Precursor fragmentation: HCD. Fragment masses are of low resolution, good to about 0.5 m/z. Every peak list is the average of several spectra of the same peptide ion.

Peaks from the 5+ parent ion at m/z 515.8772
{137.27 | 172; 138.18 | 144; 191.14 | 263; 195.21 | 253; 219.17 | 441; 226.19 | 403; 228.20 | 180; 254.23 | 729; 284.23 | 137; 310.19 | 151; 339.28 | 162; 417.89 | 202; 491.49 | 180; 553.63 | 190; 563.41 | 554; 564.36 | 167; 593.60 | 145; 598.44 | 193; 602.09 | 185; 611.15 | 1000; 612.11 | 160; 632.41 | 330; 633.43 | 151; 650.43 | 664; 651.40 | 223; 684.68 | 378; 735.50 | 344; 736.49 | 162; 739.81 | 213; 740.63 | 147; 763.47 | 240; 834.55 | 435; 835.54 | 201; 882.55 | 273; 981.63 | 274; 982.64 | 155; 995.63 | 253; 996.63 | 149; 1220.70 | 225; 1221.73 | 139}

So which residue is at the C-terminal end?
Lysine [K].

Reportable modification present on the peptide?
Modifications to report: none.

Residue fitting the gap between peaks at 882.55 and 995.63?
The two peaks differ by 113.08; this matches leucine or isoleucine (L/I), residue mass 113.08.

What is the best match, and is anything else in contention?
RPPPDSLAFVQFPQLFHNLSHK
Probability: 99%
Lower-ranked matches: -

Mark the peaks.
284.23 (y2), 598.44 (y5), 735.50 (y6), 882.55 (y7), 995.63 (y8), 1220.70 (y10), 611.15 (y10++), 684.68 (y11++), 254.23 (b2), 563.41 (b5), 650.43 (b6), 763.47 (b7), 834.55 (b8), 417.89 (b8++), 981.63 (b9), 491.49 (b9++), 632.41 (b6-H2O), 226.19 (a2), 564.36 (b5 isotope), 651.40 (b6 isotope), 736.49 (y6 isotope), 835.54 (b8 isotope), 982.64 (b9 isotope), 996.63 (y8 isotope), 1221.73 (y10 isotope)

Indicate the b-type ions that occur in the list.
b2, b5, b6, b7, b8 and b9.